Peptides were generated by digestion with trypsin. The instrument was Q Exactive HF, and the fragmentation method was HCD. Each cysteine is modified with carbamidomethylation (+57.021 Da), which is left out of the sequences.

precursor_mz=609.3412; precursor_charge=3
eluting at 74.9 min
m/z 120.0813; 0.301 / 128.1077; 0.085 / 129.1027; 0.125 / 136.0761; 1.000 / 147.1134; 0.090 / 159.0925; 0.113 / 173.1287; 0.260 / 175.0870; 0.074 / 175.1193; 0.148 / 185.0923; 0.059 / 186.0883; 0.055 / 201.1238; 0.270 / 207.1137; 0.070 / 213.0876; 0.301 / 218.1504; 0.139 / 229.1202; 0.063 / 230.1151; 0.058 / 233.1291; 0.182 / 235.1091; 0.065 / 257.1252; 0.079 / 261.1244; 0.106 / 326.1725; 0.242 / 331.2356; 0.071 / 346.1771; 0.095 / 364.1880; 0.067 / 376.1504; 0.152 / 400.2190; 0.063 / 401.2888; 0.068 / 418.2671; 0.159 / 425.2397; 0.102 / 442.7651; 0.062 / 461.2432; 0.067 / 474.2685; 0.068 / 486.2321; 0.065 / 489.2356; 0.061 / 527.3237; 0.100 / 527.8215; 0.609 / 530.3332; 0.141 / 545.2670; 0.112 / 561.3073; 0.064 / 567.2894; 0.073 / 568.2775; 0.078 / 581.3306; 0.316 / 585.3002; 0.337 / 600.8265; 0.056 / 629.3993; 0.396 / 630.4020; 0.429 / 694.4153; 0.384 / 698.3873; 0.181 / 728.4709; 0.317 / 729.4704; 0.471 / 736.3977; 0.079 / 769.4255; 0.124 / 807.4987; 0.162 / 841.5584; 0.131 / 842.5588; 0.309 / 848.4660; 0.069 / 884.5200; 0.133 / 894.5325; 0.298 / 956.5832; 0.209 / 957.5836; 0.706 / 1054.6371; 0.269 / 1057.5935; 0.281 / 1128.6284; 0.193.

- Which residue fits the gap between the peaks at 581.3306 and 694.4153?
  Peak-to-peak difference 113.0847; matches leucine or isoleucine (L/I), residue mass 113.0841.

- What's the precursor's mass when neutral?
  A neutral mass of 1825.002 Da follows from (m/z − 1.00728) × 3.

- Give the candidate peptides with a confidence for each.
  VTGAAGQIAYSLLYSIAK
Match probability: 99%

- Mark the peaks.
  147.1134 (y1) | 218.1504 (y2) | 331.2356 (y3) | 418.2671 (y4) | 581.3306 (y5) | 694.4153 (y6) | 807.4987 (y7) | 894.5325 (y8) | 1057.5935 (y9) | 1128.6284 (y10) | 201.1238 (b2) | 400.2190 (b5) | 585.3002 (b7) | 698.3873 (b8) | 769.4255 (b9) | 129.1027 (y1-H2O) | 567.2894 (b7-H2O) | 568.2775 (b7-NH3) | 173.1287 (a2) | 230.1151 (internal TGA) | 257.1252 (internal AGQ) | 346.1771 (internal YSL-H2O) | 364.1880 (internal YSL) | 136.0761 (imm Y)

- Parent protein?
  Malate dehydrogenase (mdh1aa, A0A8M1P861), residues 9 to 26.